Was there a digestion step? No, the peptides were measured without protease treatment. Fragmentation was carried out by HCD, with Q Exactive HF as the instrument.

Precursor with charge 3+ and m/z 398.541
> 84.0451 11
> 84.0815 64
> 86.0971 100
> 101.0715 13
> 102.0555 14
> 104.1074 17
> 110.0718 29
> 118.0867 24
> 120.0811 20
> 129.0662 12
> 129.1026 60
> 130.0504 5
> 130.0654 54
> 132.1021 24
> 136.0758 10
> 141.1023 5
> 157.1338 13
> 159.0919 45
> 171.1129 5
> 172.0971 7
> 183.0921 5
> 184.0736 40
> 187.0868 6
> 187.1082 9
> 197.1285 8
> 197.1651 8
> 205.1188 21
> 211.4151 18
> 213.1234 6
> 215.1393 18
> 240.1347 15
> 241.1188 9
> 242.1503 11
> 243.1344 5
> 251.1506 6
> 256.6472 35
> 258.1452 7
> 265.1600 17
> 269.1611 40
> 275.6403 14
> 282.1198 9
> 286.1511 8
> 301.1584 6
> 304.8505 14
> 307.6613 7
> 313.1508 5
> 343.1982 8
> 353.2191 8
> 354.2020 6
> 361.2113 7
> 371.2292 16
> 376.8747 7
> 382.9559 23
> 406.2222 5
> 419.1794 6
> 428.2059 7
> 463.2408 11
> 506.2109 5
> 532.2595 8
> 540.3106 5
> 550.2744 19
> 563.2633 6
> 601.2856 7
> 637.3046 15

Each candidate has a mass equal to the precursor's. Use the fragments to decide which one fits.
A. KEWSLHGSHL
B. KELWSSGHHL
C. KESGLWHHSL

The answer is B, KELWSSGHHL.

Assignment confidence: almost certain
Ions assigned:
mz,ion
132.1021,y1
269.1611,y2
406.2222,y3
463.2408,y4
550.2744,y5
275.6403,y5^2
637.3046,y6
258.1452,b2
371.2292,b3
251.1506,y2-18
532.2595,y5-18
240.1347,b2-18
241.1188,b2-17
353.2191,b3-18
354.2020,b3-17
282.1198,int SGH
419.1794,int SGHH
84.0451,Imm-E-18
84.0815,Imm-K-17
86.0971,Imm-L/I
102.0555,Imm-E
110.0718,Imm-H
159.0919,Imm-W